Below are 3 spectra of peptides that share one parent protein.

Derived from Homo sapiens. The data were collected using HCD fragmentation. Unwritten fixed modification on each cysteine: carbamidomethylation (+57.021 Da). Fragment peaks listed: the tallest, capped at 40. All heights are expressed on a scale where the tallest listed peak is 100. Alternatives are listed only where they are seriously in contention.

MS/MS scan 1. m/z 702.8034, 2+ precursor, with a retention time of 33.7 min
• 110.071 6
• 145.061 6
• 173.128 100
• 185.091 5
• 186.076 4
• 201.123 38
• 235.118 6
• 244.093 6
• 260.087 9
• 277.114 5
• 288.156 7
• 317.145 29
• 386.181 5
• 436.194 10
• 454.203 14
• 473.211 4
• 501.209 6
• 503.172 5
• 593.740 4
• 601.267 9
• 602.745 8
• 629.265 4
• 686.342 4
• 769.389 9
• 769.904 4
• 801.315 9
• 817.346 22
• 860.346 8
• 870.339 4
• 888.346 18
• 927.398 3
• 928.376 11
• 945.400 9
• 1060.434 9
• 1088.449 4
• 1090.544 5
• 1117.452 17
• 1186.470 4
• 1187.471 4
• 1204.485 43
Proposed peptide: SLSGDQDTFHPSGG
ID confidence: very strong
Assignments:
• 110.071 6 imm. H
• 145.061 6 internal-SG
• 173.128 100 a2
• 185.091 5 internal-PS
• 186.076 4 unassigned
• 201.123 38 b2
• 235.118 6 internal-HP
• 244.093 6 internal-DQ
• 260.087 9 internal-SGD
• 277.114 5 unassigned
• 288.156 7 b3
• 317.145 29 y4
• 386.181 5 internal-TFH
• 436.194 10 y5-H2O
• 454.203 14 y5
• 473.211 4 y9++
• 501.209 6 internal-DTFH
• 503.172 5 unassigned
• 593.740 4 y12-H2O++
• 601.267 9 y6
• 602.745 8 y12++
• 629.265 4 unassigned
• 686.342 4 unassigned
• 769.389 9 unassigned
• 769.904 4 unassigned
• 801.315 9 unassigned
• 817.346 22 y8
• 860.346 8 unassigned
• 870.339 4 unassigned
• 888.346 18 unassigned
• 927.398 3 y9-H2O
• 928.376 11 y9-NH3
• 945.400 9 y9
• 1060.434 9 y10
• 1088.449 4 unassigned
• 1090.544 5 unassigned
• 1117.452 17 y11
• 1186.470 4 y12-H2O
• 1187.471 4 y12-H2O iso1
• 1204.485 43 y12

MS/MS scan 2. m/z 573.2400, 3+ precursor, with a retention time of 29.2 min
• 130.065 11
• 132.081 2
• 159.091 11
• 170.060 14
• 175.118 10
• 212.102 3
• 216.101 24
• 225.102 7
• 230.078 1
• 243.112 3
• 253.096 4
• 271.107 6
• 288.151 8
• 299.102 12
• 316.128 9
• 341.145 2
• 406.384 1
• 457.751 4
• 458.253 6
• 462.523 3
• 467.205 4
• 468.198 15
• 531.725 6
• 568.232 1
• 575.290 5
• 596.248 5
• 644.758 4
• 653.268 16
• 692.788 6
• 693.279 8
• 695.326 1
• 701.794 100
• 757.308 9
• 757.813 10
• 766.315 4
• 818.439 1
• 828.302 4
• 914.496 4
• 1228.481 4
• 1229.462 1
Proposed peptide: WEPNEENEDERDR
ID confidence: very strong
Assignments:
• 130.065 11 unassigned
• 132.081 2 unassigned
• 159.091 11 imm. W
• 170.060 14 unassigned
• 175.118 10 y1
• 212.102 3 internal-PN
• 216.101 24 unassigned
• 225.102 7 unassigned
• 230.078 1 unassigned
• 243.112 3 unassigned
• 253.096 4 unassigned
• 271.107 6 unassigned
• 288.151 8 y4++
• 299.102 12 unassigned
• 316.128 9 b2
• 341.145 2 internal-EPN
• 406.384 1 unassigned
• 457.751 4 unassigned
• 458.253 6 unassigned
• 462.523 3 unassigned
• 467.205 4 y7++
• 468.198 15 y11+++
• 531.725 6 y8++
• 568.232 1 unassigned
• 575.290 5 y4
• 596.248 5 y9++
• 644.758 4 y10-NH3++
• 653.268 16 y10++
• 692.788 6 y11-H2O++
• 693.279 8 y11-NH3++
• 695.326 1 unassigned
• 701.794 100 y11++
• 757.308 9 y12-H2O++
• 757.813 10 y12-H2O++ iso1
• 766.315 4 y12++
• 818.439 1 unassigned
• 828.302 4 unassigned
• 914.496 4 unassigned
• 1228.481 4 unassigned
• 1229.462 1 unassigned

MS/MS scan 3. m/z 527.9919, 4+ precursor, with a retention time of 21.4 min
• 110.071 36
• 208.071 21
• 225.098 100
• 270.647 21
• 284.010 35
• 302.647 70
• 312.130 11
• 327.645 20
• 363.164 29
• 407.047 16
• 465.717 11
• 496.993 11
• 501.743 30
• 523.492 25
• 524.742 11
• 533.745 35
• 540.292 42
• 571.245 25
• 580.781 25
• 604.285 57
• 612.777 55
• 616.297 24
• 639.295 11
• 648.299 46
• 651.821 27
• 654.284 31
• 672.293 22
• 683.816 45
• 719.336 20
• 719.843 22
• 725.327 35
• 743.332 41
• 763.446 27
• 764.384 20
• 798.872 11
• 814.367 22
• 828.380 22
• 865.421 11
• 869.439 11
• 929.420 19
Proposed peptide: SHSTTGTAAASAHTSHPM[Oxidation]QGR
ID confidence: very strong
Assignments:
• 110.071 36 imm. H
• 208.071 21 unassigned
• 225.098 100 b2
• 270.647 21 y5-CH4SO++
• 284.010 35 unassigned
• 302.647 70 y5++
• 312.130 11 b3
• 327.645 20 b7-H2O++
• 363.164 29 b8-H2O++
• 407.047 16 unassigned
• 465.717 11 unassigned
• 496.993 11 unassigned
• 501.743 30 y9-CH4SO++
• 523.492 25 precursor-H2O++++
• 524.742 11 y9-H2O++
• 533.745 35 y9++
• 540.292 42 y5-CH4SO
• 571.245 25 b6
• 580.781 25 y11-CH4SO++
• 604.285 57 y5
• 612.777 55 y11++
• 616.297 24 y12-CH4SO++
• 639.295 11 y12-H2O++
• 648.299 46 y12++
• 651.821 27 y13-CH4SO++
• 654.284 31 b7-H2O
• 672.293 22 b7
• 683.816 45 y13++
• 719.336 20 y14++
• 719.843 22 y14++ iso1
• 725.327 35 b8-H2O
• 743.332 41 b8
• 763.446 27 unassigned
• 764.384 20 unassigned
• 798.872 11 unassigned
• 814.367 22 b9
• 828.380 22 y7
• 865.421 11 y8-CH4SO
• 869.439 11 unassigned
• 929.420 19 y8

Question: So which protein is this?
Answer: CD44 antigen (CD44, P16070).

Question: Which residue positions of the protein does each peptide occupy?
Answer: WEPNEENEDERDR (276-288), SHSTTGTAAASAHTSHPMQGR (420-440), SLSGDQDTFHPSGG (601-614).

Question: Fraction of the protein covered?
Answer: They cover 6% of the protein, 48 of its 742 residues.